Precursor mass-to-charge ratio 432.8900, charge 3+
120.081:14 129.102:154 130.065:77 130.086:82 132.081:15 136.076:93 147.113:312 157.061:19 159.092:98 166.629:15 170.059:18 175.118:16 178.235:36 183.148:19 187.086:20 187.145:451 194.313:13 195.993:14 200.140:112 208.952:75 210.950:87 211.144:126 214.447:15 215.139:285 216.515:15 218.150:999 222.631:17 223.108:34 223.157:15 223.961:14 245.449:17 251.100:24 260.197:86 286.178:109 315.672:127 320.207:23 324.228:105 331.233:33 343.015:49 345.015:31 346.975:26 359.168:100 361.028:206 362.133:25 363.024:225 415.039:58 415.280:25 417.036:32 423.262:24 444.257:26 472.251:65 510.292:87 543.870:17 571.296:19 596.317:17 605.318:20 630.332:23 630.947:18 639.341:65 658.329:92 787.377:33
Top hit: SDRLWESYIK, confident
PTMs: none; Precursor error: -2.2 ppm; Observed mass: 1295.648 Da
Marked peaks: {"147.113": "y1", "260.197": "y2", "423.262": "y3", "510.292": "y4", "639.341": "y5", "605.318": "y9 2+", "359.168": "b3", "472.251": "b4", "658.329": "b5", "787.377": "b6", "129.102": "y1-H2O", "130.086": "y1-NH3", "596.317": "y9-H2O 2+", "444.257": "a4", "571.296": "int(DRLW)", "136.076": "Y immonium", "159.092": "W immonium"}

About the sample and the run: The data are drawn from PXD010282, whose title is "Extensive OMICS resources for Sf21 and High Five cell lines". The study's record names Spodoptera frugiperda and Trichoplusia ni. Conditions of this sample: strain: High Five; material: cells; extract: tryptic peptides, high pH reversed-phase prefractionated; method: MaxQuant Andromeda peak list, HCD FTMS. Proteolysis: trypsin. Charge deconvolution was applied to those fragments whose charge was readable.